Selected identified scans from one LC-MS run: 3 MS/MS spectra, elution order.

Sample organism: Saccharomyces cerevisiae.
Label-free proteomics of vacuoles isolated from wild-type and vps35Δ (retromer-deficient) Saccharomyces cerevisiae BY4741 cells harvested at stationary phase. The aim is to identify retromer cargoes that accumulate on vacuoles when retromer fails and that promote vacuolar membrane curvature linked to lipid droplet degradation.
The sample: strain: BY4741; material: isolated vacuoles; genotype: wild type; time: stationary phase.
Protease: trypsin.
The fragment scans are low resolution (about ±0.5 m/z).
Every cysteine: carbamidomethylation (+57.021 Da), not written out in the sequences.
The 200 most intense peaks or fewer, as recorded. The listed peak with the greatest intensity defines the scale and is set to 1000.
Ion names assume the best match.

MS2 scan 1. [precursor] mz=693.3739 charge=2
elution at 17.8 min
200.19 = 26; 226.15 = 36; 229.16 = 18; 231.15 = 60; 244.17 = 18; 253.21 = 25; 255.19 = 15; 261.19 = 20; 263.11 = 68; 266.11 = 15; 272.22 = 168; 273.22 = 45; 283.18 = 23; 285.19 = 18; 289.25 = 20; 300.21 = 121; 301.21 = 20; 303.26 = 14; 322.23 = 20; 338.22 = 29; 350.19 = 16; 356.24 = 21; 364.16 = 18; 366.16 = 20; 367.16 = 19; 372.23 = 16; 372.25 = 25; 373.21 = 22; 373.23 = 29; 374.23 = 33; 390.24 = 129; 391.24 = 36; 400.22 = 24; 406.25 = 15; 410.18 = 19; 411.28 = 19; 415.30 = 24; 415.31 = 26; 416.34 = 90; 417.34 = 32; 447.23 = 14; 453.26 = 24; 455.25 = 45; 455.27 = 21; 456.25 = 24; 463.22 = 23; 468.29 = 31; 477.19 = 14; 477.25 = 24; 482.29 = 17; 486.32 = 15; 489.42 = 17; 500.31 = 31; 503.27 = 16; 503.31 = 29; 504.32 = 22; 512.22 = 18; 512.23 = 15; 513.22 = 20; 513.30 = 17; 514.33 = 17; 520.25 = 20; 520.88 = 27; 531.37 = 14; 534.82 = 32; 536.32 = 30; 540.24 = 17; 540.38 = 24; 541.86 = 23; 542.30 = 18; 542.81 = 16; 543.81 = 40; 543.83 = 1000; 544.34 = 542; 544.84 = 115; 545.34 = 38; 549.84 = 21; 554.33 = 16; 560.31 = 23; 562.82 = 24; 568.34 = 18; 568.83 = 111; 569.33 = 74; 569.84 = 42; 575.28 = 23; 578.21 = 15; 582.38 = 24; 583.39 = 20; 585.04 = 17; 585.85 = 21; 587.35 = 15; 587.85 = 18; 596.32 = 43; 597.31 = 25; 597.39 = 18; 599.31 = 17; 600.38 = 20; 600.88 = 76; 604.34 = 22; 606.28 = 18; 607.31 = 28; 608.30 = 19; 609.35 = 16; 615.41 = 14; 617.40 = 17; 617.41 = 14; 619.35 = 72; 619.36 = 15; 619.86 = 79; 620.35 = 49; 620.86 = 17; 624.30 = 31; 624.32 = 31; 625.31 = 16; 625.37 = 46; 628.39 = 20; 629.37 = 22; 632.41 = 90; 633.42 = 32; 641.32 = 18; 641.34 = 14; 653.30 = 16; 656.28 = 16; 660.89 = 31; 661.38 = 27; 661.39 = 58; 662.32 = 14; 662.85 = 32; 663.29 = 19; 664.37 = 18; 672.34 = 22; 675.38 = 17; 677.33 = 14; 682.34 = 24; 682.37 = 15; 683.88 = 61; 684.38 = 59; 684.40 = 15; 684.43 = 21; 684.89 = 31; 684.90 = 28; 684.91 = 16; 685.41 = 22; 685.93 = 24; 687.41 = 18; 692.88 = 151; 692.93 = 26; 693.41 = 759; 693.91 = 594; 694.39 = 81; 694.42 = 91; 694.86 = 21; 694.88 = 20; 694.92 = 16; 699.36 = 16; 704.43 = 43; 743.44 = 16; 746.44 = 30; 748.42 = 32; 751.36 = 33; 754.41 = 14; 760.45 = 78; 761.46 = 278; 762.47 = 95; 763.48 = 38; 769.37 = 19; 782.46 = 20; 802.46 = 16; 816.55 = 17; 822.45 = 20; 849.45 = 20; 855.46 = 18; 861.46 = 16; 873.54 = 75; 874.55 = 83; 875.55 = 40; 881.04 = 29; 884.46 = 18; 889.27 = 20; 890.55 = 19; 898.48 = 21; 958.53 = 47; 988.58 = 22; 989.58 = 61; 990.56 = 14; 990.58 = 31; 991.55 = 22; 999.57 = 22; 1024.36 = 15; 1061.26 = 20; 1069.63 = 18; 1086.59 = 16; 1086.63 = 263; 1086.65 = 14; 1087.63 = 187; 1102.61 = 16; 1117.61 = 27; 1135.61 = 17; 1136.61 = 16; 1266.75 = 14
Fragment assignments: 416.34 = y3 +IRK; 632.41 = y5 +TD; 761.46 = y6 +E; 874.55 = y7 +L; 989.58 = y8 +D; 1086.63 = y9 +P; 543.83 = y9^2; 300.21 = b2 +WL; 625.37 = b5 +PDL; 272.22 = a2; 417.34 = y3+i; 633.42 = y5+i; 762.47 = y6+i; 875.55 = y7+i; 990.56 = y8+i
Best match: WLPDLETDIRK
Probability correct: 0.99
Monoisotopic mass: 1384.7351 Da | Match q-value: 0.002 | Source protein: Vacuolar transporter chaperone 3 complex subunit 3 (VTC3, Q02725) | Specificity: one end was not made by the enzyme

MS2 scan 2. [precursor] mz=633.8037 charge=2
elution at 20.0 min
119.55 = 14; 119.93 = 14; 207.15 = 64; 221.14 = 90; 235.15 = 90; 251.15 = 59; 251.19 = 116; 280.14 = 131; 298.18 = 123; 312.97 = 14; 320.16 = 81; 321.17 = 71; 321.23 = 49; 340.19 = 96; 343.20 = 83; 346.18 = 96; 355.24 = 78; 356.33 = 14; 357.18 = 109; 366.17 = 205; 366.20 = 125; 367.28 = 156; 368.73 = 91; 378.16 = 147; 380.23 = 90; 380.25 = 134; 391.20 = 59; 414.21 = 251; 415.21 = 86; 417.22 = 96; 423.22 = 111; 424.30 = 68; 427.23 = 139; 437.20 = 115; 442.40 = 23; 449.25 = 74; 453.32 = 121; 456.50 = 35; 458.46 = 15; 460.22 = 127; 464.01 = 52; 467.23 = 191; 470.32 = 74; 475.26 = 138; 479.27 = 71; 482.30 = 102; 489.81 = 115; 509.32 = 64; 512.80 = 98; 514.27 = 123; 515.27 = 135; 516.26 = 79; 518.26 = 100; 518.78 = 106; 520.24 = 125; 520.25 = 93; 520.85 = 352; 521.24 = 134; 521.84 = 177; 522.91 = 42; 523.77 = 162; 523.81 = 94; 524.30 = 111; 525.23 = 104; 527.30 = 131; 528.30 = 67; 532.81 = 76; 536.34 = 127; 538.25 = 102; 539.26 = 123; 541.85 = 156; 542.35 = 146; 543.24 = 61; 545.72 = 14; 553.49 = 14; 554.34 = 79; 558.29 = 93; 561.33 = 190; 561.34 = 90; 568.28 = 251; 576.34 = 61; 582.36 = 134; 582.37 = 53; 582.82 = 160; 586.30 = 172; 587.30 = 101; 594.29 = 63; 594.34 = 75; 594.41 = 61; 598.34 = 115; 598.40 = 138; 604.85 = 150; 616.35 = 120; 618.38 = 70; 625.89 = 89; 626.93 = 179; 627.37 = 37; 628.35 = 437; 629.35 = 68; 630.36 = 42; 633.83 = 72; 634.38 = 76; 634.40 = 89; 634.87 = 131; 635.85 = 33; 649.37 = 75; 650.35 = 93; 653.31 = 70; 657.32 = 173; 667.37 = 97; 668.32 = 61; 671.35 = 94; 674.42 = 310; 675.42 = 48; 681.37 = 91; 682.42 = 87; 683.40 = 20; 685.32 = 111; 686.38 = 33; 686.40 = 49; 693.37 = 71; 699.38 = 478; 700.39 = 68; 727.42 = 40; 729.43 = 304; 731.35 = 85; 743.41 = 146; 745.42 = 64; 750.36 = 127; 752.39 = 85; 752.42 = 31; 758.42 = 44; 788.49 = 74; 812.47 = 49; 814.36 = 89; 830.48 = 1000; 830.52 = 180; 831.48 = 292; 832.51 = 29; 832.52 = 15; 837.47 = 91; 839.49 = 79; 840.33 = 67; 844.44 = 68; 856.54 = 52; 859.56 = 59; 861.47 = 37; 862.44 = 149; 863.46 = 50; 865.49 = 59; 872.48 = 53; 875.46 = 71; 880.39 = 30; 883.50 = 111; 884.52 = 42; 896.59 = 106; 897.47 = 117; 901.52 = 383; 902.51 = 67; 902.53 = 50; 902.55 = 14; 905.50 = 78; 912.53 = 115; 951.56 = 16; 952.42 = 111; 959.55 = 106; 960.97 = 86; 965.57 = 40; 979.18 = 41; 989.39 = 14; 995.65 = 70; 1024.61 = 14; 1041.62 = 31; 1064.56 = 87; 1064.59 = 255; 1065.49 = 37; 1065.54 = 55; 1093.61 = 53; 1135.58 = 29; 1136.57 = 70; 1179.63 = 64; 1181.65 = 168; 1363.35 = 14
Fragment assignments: 453.32 = y4; 582.36 = y5 +E; 729.43 = y6 +F; 830.48 = y7 +T; 901.52 = y8 +A; 1064.59 = y9 +Y; 1179.63 = y10 +D; 366.17 = b3 +SDY; 437.20 = b4 +A; 538.25 = b5 +T; 685.32 = b6 +F; 814.36 = b7 +E; 1135.58 = b10 +HIA; 812.47 = y7-18; 883.50 = y8-18; 520.24 = b5-18; 667.37 = b6-18; 686.38 = b6+i; 884.52 = y8-18+i; 902.51 = y8+i; 1065.49 = y9+i
Best match: SDYATFEHIAL
Probability correct: 0.99
Monoisotopic mass: 1265.5928 Da | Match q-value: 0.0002 | Source protein: Vacuolar protein 8 (VAC8, P39968) | Specificity: one end was not made by the enzyme

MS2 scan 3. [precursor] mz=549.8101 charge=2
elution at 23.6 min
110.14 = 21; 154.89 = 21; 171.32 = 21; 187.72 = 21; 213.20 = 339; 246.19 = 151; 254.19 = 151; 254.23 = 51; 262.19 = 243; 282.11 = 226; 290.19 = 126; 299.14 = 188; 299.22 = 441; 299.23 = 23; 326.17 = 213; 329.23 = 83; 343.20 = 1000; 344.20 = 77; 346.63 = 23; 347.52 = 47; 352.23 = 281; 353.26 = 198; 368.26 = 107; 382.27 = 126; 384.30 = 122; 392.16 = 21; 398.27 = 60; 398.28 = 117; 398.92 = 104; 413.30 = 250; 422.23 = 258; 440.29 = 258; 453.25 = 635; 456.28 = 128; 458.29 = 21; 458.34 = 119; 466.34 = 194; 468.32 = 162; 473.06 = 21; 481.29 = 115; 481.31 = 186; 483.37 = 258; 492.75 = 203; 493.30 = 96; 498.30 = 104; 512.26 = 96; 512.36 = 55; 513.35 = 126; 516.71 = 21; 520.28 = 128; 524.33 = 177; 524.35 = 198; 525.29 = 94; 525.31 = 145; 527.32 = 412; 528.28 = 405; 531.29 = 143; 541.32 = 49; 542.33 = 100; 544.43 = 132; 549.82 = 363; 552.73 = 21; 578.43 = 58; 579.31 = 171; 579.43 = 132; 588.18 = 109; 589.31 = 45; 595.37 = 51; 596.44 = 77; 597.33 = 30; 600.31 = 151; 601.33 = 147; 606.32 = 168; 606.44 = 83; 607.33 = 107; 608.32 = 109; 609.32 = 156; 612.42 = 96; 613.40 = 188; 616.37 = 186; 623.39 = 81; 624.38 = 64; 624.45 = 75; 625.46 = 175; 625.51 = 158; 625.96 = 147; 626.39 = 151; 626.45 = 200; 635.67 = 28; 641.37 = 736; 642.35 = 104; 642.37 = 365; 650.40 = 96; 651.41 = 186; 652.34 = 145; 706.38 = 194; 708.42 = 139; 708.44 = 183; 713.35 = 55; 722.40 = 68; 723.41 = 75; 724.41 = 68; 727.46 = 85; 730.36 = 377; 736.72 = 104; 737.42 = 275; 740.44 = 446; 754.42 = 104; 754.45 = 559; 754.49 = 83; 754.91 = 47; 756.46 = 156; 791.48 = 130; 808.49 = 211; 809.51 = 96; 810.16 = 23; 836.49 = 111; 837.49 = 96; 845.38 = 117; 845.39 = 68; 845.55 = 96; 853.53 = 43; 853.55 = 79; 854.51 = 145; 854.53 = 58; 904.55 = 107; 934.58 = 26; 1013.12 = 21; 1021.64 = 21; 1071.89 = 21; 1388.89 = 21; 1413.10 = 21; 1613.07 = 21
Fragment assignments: 246.19 = y2 +LN; 458.34 = y4 +IV; 756.46 = y7 +LAN; 343.20 = b3 +NDL; 456.28 = b4 +L; 527.32 = b5 +A; 641.37 = b6 +N; 754.45 = b7 +I; 853.55 = b8 +V; 440.29 = y4-18; 213.20 = b2-17; 326.17 = b3-17; 623.39 = b6-18; 737.42 = b7-17; 836.49 = b8-17; 642.35 = b6+i
Best match: NDLLANIVLN
Probability correct: 0.98
Monoisotopic mass: 1097.6081 Da | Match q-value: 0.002 | Source protein: Calcium-transporting ATPase 2 (PMC1, P38929) | Specificity: one end was not made by the enzyme